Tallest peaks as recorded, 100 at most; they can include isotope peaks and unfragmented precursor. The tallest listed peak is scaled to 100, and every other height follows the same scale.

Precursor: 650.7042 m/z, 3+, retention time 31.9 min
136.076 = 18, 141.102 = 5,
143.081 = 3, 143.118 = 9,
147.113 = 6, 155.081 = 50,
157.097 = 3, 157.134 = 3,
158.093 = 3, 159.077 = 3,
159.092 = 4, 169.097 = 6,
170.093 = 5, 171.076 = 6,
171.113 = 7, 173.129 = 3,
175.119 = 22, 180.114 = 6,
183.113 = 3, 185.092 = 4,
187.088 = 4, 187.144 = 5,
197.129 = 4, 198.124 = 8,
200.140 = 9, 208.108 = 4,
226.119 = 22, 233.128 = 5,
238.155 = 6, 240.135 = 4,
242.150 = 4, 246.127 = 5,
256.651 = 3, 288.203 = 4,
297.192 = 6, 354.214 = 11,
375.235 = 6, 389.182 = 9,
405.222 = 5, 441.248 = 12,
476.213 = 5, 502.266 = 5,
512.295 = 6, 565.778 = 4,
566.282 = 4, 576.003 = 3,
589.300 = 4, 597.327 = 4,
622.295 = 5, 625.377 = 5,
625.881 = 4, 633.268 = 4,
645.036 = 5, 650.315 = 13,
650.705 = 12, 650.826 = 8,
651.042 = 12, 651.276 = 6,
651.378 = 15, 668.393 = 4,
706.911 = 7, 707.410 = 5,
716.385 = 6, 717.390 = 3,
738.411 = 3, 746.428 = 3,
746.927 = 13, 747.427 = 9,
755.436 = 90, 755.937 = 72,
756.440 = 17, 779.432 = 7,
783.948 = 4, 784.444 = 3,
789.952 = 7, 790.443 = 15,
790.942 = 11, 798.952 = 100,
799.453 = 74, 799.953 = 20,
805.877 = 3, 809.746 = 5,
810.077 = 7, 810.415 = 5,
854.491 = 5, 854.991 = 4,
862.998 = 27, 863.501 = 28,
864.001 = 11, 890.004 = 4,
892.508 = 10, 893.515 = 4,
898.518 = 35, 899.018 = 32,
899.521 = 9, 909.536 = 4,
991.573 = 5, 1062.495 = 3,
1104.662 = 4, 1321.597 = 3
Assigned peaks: 175.119 y1 | 288.203 y2 | 668.393 y5 | 909.536 y7 | 625.377 y10++ | 706.911 y11++ | 755.436 y12++ | 798.952 y13++ | 862.998 y14++ | 898.518 y15++ | 155.081 b2 | 226.119 b3 | 354.214 b4 | 441.248 b5 | 158.093 y1-NH3 | 779.432 y6-NH3 | 892.508 y7-NH3 | 991.573 y8-NH3 | 1104.662 y9-NH3 | 746.428 y12-H2O++ | 746.927 y12-NH3++ | 789.952 y13-H2O++ | 790.443 y13-NH3++ | 854.491 y14-NH3++ | 890.004 y15-NH3++ | 208.108 b3-H2O | 169.097 b4-NH3++ | 198.124 a3 | 645.036 precursor-NH3+++ | 650.705 precursor+++ | 157.097 internal SP-CO | 185.092 internal SP | 200.140 internal AK | 242.150 internal QL | 297.192 internal PAK | 389.182 internal PYQ | 476.213 internal SPYQ | 502.266 internal PYQL | 136.076 immonium Y | 625.881 y10++ isotope | 651.042 precursor+++ isotope | 651.378 precursor+++ 2nd isotope | 707.410 y11++ isotope | 747.427 y12-NH3++ isotope | 755.937 y12++ isotope | 756.440 y12++ 2nd isotope | 790.942 y13-NH3++ isotope | 799.453 y13++ isotope | 799.953 y13++ 2nd isotope | 854.991 y14-NH3++ isotope | 863.501 y14++ isotope | 864.001 y14++ 2nd isotope | 893.515 y7-NH3 isotope | 899.018 y15++ isotope | 899.521 y15++ 2nd isotope
Likeliest peptide: GPAKSPYQLVLQHSRLR, 0.99
PTMs: none; Monoisotopic mass: 1949.0959 Da; Error: -2.6 ppm; Bond coverage: 10 of 16; Taxon: Homo sapiens; Precursor neutral mass: 1949.091 Da; Order taken from the database: G1-P2, Q8-V10, L11-Q12, H13-R15

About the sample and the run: Sample origin: Homo sapiens. The study tests a serum- and albumin-free culture approach for adipose-derived stem cells (ASCs) and uses it to assess how hypoxia changes the ASC proteome. ASCs from three donors were preconditioned for 24 h at 20 % or 1 % oxygen. Conditioned medium was split into a secretome (>30 kDa) and a peptidome (3–30 kDa) fraction, cell lysates gave the proteome, and each was measured in four biological replicates by label-free LC-MS/MS. The sample: strain: primary adipose-derived stem cells; medium: StemPro E8 serum- and albumin-free medium; time: 24 h preconditioning; method: nanoUPLC C18 reversed phase, Q Exactive Plus, positive mode, label-free. Dissociation method: HCD.